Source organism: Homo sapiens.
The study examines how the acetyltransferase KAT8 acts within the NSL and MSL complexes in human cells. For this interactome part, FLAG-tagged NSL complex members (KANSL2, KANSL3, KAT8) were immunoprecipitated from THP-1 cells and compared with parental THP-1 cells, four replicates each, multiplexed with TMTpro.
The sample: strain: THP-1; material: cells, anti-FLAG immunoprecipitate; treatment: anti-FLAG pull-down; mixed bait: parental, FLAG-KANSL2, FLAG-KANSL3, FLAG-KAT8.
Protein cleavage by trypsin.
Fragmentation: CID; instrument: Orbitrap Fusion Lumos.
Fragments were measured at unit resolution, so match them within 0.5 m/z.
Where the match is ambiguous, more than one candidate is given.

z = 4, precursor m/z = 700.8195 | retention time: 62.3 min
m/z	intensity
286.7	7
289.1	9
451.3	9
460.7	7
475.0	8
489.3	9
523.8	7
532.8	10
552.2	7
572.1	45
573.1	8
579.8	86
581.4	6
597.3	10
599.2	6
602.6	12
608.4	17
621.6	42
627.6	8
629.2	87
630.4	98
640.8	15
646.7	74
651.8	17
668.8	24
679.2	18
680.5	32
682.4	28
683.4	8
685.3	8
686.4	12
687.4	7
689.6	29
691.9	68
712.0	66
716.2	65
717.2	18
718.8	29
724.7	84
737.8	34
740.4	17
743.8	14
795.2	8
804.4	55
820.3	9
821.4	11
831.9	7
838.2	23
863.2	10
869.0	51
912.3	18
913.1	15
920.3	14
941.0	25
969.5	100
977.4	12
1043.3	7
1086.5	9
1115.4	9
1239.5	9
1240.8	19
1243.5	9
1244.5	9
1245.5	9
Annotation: y2 +NR = 289.1, y4 +GE = 475.0, y5 +P = 572.1, y5++ = 286.7, y6 +G = 629.2, y7 +S = 716.2, y8 +F = 863.2, y9 +G = 920.3, y9++ = 460.7, y10 +G = 977.4, y10++ = 489.3, y11++ +S = 532.8, y12++ +E = 597.3, y14++ +GQ = 689.6, b3 +[TMTpro]-QDH = 685.3, b7++ = 552.2, b9++ +GV = 630.4, b10++ +Y = 712.0, b11++ +G = 740.4, b12++ +Q = 804.4, b13++ +E = 869.0, b14++ +S = 912.3, b15++ +G = 941.0, b16++ +G = 969.5, b17++ +F = 1043.3, b18++ +S = 1086.5, b19++ +G = 1115.4, y5 isotope = 573.1, y7 isotope = 717.2
Suggested sequence: [TMTpro]-QDHPSSM[Oxidation]GVYGQESGGFSGPGENR
Probability: 98%
Monoisotopic mass: 2799.2479 Da
Mass error: +0.3 ppm
Matched intensity: 51%
Protein: RNA-binding protein EWS (EWSR1, Q01844)
Organism: Homo sapiens
Stretches of unproven order: Q1-H3, P4-M7, G8-V9, G21-E22, N23-R24